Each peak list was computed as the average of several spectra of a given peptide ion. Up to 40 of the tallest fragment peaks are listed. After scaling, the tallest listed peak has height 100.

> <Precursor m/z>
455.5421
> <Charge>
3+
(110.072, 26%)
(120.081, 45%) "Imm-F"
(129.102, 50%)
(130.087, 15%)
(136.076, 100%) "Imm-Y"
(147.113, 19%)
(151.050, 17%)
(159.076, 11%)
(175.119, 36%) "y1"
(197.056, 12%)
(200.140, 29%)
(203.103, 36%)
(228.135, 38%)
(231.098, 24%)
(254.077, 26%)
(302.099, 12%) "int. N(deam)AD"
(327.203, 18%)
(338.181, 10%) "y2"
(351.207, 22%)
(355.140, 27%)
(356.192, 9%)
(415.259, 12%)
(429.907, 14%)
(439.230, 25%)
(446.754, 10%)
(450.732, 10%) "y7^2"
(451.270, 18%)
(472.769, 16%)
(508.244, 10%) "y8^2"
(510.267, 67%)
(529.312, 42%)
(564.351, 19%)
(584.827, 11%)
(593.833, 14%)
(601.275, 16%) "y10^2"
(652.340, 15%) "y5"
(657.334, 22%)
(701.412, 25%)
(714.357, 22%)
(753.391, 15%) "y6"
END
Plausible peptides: {"YN(deam)ADFTGEKYR": "99%"}
PTMs: deamidation on N2 | Matched intensity: 28% | Residues whose order the peaks leave open: N2-A3, G7-K9

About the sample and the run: The sample was sourced from Escherichia coli. MS2 fragmentation method: HCD.